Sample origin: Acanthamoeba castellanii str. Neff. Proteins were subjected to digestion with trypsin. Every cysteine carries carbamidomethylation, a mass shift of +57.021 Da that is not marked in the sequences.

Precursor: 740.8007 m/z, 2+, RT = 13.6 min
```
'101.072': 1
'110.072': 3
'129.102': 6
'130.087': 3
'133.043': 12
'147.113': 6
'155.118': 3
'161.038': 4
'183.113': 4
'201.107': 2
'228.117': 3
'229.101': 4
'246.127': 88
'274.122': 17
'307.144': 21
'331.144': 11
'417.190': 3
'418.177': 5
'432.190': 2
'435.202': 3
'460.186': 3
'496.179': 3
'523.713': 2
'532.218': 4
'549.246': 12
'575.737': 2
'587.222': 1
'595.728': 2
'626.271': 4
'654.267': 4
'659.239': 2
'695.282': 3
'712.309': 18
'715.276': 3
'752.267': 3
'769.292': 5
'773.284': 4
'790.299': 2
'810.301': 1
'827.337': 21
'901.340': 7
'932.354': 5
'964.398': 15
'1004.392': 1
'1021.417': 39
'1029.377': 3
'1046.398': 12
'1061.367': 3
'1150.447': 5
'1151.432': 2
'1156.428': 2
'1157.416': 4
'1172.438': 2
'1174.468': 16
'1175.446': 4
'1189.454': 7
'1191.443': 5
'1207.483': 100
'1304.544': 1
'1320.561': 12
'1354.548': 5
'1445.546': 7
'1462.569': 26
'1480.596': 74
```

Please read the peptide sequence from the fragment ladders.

With a charge of 2+, the precursor at m/z 740.8007 amounts to 1479.587 Da as a neutral molecule.

Here is the y series, read from the C-terminus and starting from water plus a proton (19.018):
y1 147.113: +128.095 = K
y2 307.144: +160.031 = C(+57.02)
y3 435.202: +128.058 = Q
y4 549.246: +114.044 = N
y5 712.309: +163.063 = Y
y6 827.337: +115.028 = D
y7 964.398: +137.061 = H
y8 1021.417: +57.019 = G
y9 1150.447: +129.030 = E
y10 1207.483: +57.036 = G
y11 1320.561: +113.078 = L/I
Last y -> MH+ (whole peptide): 160.03 = C(+57.02)

b ions read from the N-terminal end; the starting point is a proton (1.007):
b2 274.122: +273.115 = a gap (could be C(+57.02) + L/I, or S + W, in either order)
b3 331.144: +57.022 = G
b4 460.186: +129.042 = E
b6 654.267: +194.081 = a gap (could be G + H, in either order)
b7 769.292: +115.025 = D
b8 932.354: +163.062 = Y
b9 1046.398: +114.044 = N
b10 1174.468: +128.070 = Q
Last b -> MH+ - H2O (whole peptide): 288.12 = a gap (could be C(+57.02) + K, in either order)

Peptide: CIGEGHDYNQCK | calculated mass: 1479.587 Da. The mass differences alone cannot distinguish L from I.

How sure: almost certain
Identified fragments: 101.072 imm. Q, 110.072 imm. H, 129.102 y1-18, 130.087 y1-17, 133.043 a1, 147.113 y1, 246.127 a2, 274.122 b2, 307.144 y2, 331.144 b3, 417.190 y3-18, 418.177 y3-17, 432.190 a4, 435.202 y3, 460.186 b4, 532.218 y4-17, 549.246 y4, 575.737 y9(2+), 595.728 y10-17(2+), 626.271 a6, 654.267 b6, 659.239 b11-17(2+), 695.282 y5-17, 712.309 y5, 769.292 b7, 810.301 y6-17, 827.337 y6, 932.354 b8, 964.398 y7, 1004.392 y8-17, 1021.417 y8, 1029.377 b9-17, 1046.398 b9, 1150.447 y9, 1174.468 b10, 1207.483 y10, 1320.561 y11, 1480.596 precursor